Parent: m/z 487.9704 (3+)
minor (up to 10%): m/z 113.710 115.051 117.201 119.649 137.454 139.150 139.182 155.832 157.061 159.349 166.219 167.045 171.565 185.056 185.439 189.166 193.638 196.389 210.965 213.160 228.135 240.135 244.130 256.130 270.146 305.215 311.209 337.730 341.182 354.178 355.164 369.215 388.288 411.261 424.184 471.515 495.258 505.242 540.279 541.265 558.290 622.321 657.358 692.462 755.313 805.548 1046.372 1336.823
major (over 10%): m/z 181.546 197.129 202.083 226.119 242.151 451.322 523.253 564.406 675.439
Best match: SNLGSVVLQLK[+304.2071]
ID confidence: 99%
Chemical formula: C59[13C]7H117N15[15N]2O19
Monoisotopic mass: 1460.8887 Da
Matched intensity: 61%
From protein: ATP-dependent RNA helicase DHX15 (Dhx15, O35286)
Species: Mus musculus
Stretches of unproven order: S1-N2, L3-V6
Fragment annotation: 451.322 is y1; 564.406 is y2; 202.083 is b2; 675.439 is y3-NH3; 226.119 is internal GSV-H2O; 242.151 is internal LQ; 541.265 is b6-NH3; 657.358 is b7; 305.215 is whole tag; 228.135 is internal NL; 213.160 is internal VL; 540.279 is b6-H2O; 244.130 is internal GSV; 355.164 is b4-NH3; 805.548 is y4; 185.056 is b2-NH3; 692.462 is y3; 558.290 is b6; 354.178 is b4-H2O

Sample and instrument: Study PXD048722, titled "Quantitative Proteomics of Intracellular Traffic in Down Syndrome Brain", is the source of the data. Species sampled: Mus musculus. Experimental condition: strain: Ts65Dn x B6C3F1 offspring; material: cerebral cortex synaptic fraction; extract: Triton-insoluble synaptic fraction. Digestion protease: trypsin. The experiment used Orbitrap Fusion as its mass spectrometer.